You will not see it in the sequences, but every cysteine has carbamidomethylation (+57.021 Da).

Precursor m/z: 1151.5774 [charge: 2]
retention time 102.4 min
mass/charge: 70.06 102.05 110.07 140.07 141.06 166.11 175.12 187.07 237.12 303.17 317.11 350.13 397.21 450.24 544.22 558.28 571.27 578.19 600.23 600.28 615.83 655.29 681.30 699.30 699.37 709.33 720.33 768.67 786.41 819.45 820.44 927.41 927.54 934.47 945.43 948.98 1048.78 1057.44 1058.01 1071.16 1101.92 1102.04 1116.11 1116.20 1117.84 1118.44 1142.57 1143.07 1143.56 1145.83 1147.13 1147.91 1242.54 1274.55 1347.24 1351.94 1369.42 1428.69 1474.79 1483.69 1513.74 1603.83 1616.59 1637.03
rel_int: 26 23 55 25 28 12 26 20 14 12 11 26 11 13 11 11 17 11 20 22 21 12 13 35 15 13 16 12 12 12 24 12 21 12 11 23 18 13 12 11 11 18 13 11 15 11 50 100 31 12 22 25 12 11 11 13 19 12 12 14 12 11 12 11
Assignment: EEFHGVEVQSLLDNIAAFQR
ID confidence: very high, 99%
Mods: none
Molecular formula: C102H156N28O33
Matched intensity: 39%
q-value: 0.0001
Protein match: Gas vesicle protein C (gvpC, Q02228)
Position in protein: 200-219
Taxon: Haloferax mediterranei
Precursor neutral mass: 2301.140 Da
Explained peaks:
175.12: y1+
303.17: y2+
450.24: y3+
819.45: y7+
934.47: y8+
1474.79: y13+
1603.83: y14+
948.98: y17++
600.23: b5+
699.30: b6+
927.41: b8+
1483.69: b13+
615.83: y11-NH3++
681.30: b6-H2O+
102.05: a1+
1142.57: prec-H2O++
110.07: imm H
1143.07: prec-H2O++ iso1

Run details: Derived from Haloferax mediterranei ATCC 33500. Sample details: strain: R-4 (ATCC 33500); material: membrane fraction (detergent micelles); genotype: wild type; treatment: anaerobic with 50 mM nitrate (denitrifying); time: 6 days anaerobic incubation; medium: 20% salt water with 0.5% yeast extract; extract: Triton X-100 solubilised membrane proteins; method: reversed-phase peptide LC, positive ESI QTOF, Auto MS/MS. Digestion enzyme: trypsin. Frag. method: CID.